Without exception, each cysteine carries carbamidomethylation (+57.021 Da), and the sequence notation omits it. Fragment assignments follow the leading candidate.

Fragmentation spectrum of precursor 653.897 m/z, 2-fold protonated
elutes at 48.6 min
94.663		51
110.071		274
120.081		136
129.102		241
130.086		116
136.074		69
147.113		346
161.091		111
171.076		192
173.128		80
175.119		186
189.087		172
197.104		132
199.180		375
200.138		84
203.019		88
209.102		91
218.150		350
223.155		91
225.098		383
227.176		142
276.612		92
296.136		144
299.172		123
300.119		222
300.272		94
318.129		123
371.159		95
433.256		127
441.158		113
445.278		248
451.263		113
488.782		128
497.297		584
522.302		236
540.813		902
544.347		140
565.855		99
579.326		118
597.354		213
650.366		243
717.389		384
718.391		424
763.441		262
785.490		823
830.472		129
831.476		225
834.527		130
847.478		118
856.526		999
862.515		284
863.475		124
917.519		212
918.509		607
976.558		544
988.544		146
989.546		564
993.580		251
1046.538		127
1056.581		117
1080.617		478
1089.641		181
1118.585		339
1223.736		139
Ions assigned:
  147.113 y1
  218.150 y2
  445.278 y4
  544.347 y5
  785.490 y8
  856.526 y9
  993.580 y10
  497.297 y10²⁺
  1080.617 y11
  540.813 y11²⁺
  597.354 y12²⁺
  227.176 b2
  451.263 b4
  522.302 b5
  579.326 b6
  650.366 b7
  763.441 b8
  862.515 b9
  976.558 b10
  488.782 b10²⁺
  1089.641 b11
  129.102 y1-H2O
  130.086 y1-NH3
  200.138 y2-H2O
  433.256 b4-H2O
  199.180 a2
  197.104 int. SH-CO
  209.102 int. HA
  225.098 int. SH
  296.136 int. SHA
  299.172 int. NLA
  110.071 Imm-H
Possible peptides: {"LISHAGALVNLAK": "firm, 99%"}
Protein's organism: Toxoplasma gondii
Measured neutral mass: 1305.779 Da
Order not fixed by the main ion series: none

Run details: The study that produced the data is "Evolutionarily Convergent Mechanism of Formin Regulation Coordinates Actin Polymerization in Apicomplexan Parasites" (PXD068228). Species sampled: Toxoplasma gondii ME49. Cleavage enzyme: trypsin. Instrument for these spectra: Orbitrap Eclipse.